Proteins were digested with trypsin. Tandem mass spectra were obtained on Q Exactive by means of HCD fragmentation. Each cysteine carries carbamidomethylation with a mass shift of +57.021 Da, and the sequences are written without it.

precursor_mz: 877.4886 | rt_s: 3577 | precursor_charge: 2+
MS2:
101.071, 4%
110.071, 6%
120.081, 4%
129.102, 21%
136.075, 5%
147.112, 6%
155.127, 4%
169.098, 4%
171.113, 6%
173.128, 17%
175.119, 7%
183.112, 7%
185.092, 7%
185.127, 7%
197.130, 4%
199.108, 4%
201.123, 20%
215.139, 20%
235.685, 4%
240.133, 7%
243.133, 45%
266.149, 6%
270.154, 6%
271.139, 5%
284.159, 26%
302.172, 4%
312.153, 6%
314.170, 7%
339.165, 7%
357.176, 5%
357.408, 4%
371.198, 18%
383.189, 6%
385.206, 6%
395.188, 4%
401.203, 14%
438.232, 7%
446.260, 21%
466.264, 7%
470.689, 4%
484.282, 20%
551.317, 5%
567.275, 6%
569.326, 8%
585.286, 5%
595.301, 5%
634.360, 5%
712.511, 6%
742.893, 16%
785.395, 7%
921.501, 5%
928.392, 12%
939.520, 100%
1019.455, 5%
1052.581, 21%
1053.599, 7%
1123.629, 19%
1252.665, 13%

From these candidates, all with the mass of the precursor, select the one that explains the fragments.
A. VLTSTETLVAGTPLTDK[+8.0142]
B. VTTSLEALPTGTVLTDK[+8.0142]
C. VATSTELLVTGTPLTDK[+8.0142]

The peptide is VTTSLEALPTGTVLTDK[+8.0142] (B).

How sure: 0.99
Matched peaks: 939.520 y9, 243.133 internal LE, 284.159 b3-H2O, 1052.581 b11-H2O, 201.123 b2, 484.282 y4, 215.139 internal LT, 1123.629 y11, 371.198 y3, 173.128 a2, 401.203 internal SLEA, 1252.665 y12, 569.326 internal PTGTVL, 185.127 internal AL, 314.170 internal LEA, 183.112 b2-H2O, 171.113 internal PT-CO, 270.154 y2, 921.501 y9-H2O, 357.176 internal PTGT, 199.108 internal PT, 302.172 b3, 155.127 y1